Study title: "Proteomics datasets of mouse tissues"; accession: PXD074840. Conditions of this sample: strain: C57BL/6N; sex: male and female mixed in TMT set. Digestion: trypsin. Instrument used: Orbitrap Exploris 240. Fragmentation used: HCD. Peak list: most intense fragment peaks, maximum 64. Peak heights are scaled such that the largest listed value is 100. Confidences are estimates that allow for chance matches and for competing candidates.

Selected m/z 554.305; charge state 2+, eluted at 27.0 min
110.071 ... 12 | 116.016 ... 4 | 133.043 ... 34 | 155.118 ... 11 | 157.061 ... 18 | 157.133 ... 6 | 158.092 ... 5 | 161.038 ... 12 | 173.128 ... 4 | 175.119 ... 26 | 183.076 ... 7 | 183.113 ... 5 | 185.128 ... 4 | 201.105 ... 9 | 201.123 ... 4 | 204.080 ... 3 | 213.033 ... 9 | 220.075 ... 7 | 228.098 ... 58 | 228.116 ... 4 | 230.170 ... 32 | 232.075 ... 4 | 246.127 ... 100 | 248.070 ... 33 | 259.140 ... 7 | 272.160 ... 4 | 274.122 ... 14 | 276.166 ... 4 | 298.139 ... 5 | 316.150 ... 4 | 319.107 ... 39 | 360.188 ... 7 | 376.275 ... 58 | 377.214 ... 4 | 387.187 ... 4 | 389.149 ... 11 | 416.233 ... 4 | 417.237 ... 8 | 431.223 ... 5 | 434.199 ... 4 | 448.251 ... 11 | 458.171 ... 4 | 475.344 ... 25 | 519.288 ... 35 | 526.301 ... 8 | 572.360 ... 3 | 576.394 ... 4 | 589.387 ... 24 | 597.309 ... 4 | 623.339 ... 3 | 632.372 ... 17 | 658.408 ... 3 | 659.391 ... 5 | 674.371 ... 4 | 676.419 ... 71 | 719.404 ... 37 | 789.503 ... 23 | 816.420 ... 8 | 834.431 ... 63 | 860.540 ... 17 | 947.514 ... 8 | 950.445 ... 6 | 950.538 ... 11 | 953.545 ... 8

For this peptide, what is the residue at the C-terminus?
Lysine, K.

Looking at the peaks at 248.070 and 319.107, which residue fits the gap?
Measured gap 71.037 versus residue mass 71.037: a match to alanine (A).

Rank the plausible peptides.
SC(cam)ALSNVK(tmt)
Estimated confidence: 99%

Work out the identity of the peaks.
C(cam) immonium at 133.043, a2 at 220.075, cleaved tag at 230.170, b2 at 248.070, internal ALS at 272.160, b3 at 319.107, y1 at 376.275, y2 at 475.344, y3-NH3 at 572.360, y3 at 589.387, y4-H2O at 658.408, y4-NH3 at 659.391, y4 at 676.419, y5 at 789.503, y6 at 860.540

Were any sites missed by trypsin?
No.

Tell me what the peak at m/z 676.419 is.
m/z 676.419 is identified as y4, representing the last 4 residues (SNVK), charge 1+.